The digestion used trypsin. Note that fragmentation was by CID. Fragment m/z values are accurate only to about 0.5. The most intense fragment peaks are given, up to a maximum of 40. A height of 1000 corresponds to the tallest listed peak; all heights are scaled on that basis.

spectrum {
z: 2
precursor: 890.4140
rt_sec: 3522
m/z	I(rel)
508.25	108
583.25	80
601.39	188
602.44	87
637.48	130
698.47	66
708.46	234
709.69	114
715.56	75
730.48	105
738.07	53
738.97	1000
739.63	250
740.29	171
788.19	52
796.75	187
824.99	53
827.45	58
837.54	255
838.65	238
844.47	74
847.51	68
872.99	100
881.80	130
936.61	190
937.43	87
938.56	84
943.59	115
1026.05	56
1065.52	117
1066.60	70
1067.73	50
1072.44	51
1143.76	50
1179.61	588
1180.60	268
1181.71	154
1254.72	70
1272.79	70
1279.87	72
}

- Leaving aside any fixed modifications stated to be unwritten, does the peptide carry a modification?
  None to report.

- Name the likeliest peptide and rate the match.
  STDPTVNEVEAEFWR (prob. 99%)

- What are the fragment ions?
  y12(2+) = 738.97; y9 = 1179.61; y9 iso1 = 1180.60; y6 = 837.54; y5 = 708.46; y7 = 936.61; b6 = 601.39; y13(2+) = 796.75; y4 = 637.48; precursor-H2O(2+) = 881.80; y8 = 1065.52; b9 = 943.59; y3 = 508.25; b6 iso1 = 602.44; y7 iso1 = 937.43; b6-H2O = 583.25; b7 = 715.56; b8 = 844.47; y8 iso1 = 1066.60; b12 = 1272.79; b12-H2O = 1254.72; b7-NH3 = 698.47; b8-NH3 = 827.45; b11 = 1143.76

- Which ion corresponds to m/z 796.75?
  Assignment for m/z 796.75: y13(2+), i.e. the last 13 residues (DPTVNEVEAEFWR), charge 2+.